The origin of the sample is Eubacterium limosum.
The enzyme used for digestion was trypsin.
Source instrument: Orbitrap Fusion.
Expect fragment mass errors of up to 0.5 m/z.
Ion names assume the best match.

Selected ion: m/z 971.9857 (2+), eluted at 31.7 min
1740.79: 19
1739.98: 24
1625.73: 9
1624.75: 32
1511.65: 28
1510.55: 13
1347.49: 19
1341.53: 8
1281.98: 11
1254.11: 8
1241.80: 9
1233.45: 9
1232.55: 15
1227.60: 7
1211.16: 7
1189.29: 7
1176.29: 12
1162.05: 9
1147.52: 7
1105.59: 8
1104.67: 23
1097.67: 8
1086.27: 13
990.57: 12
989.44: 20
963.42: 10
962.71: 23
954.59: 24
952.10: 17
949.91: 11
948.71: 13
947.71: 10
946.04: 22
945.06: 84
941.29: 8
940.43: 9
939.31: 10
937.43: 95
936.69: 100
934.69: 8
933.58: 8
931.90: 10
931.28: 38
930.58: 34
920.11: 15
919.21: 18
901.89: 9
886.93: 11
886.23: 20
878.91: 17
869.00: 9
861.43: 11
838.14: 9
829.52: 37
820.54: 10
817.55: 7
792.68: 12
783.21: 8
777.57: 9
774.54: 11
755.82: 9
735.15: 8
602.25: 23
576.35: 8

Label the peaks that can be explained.
602.25  y6
755.82  y13^2
829.52  y8
886.23  y15^2
936.69  y16^2
937.43  b8-NH3
954.59  b8
989.44  y9
990.57  y9 isotope
1104.67  y10
1105.59  y10 isotope
1232.55  y11
1233.45  y11 isotope
1341.53  b11
1347.49  y12
1510.55  y13
1511.65  b13
1624.75  b14
1625.73  b14 isotope

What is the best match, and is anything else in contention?
ATLFYDKDC[Carbamidomethyl]NLGLLDGK
P(correct): 99%

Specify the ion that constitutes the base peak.
The peak at m/z 936.69 belongs to y16^2, i.e. the last 16 residues (TLFYDKDCNLGLLDGK), charge 2+.

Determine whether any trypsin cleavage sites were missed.
The number of missed sites is 1: after K7.

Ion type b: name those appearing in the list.
b8, b11, b13 and b14.

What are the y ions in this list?
y6, y8, y9, y10, y11, y12, y13, y15 and y16.